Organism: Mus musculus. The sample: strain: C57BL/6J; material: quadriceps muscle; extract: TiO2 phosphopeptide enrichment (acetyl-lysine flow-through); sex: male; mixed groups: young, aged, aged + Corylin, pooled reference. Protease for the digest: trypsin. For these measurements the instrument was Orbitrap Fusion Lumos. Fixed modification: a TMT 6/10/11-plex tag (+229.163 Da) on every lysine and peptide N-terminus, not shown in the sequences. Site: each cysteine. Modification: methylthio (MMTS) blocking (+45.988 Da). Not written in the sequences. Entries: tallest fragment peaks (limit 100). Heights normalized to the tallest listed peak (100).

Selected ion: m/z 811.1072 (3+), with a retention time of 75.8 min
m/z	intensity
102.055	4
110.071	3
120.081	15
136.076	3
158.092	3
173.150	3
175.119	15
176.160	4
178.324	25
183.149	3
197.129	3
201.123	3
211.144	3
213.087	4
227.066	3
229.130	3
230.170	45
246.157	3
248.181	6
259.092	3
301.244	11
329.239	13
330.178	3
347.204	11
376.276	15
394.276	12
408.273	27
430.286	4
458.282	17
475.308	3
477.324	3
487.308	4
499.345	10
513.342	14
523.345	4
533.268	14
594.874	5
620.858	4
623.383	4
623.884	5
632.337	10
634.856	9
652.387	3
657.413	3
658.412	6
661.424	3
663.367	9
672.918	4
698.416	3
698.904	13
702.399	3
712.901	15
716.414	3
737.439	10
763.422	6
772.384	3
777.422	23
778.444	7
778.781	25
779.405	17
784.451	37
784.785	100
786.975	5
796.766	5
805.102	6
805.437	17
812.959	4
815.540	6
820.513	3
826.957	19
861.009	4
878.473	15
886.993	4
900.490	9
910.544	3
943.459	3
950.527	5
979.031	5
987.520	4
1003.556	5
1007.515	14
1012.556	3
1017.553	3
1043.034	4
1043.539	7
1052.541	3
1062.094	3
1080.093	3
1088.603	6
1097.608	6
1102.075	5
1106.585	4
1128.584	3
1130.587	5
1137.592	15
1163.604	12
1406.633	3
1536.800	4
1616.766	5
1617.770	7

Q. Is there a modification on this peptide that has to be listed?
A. Yes, list phosphorylation on Y6.

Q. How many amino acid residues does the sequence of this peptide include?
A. It contains 17 residues.

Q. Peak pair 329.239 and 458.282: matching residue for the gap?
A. Here the gap is 129.043, a match for glutamate (E) with its residue mass of 129.043.

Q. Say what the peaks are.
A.
y1 +R: 175.119
y2 +A: 246.157
y3 +T: 347.204
y5 +GE: 533.268
y6 +V: 632.337
y7 +F: 779.405
y8 +V: 878.473
y9 +E: 1007.515
y10 +V: 1106.585
y11 +G: 1163.604
y12 +Y(ph): 1406.633
y14 +PL: 1616.766
y15++ +K: 987.520
b1 +V: 329.239
b2 +E: 458.282
b3 +K: 815.540
b3++: 408.273
b5++ +PL: 513.342
b6++ +Y(ph): 634.856
b7++ +G: 663.367
b8++ +V: 712.901
b9++ +E: 777.422
b10++ +V: 826.957
b11++ +F: 900.490
y1-NH3: 158.092
y2-NH3: 229.130
y3-NH3: 330.178
y16-H2O++: 1043.034
b9-NH3: 1536.800
a1: 301.244
a2: 430.286
p-H3PO4+++: 778.444
p-H2O+++: 805.102
p-NH3+++: 805.437
internal-PL-CO: 183.149
internal-PL: 211.144
internal-EK: 487.308
Imm-E: 102.055
Imm-F: 120.081
Imm-Y: 136.076
intact tag: 230.170
y16-H2O++ 13C: 1043.539
y14 13C: 1617.770

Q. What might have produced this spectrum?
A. VEKPLY(ph)GVEVFVGETAR 0.99

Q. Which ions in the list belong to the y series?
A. y1, y2, y3, y5, y6, y7, y8, y9, y10, y11, y12, y14 and y15.

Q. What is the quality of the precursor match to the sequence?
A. Since the calculated m/z is 811.1061, the error works out to +1.3 ppm.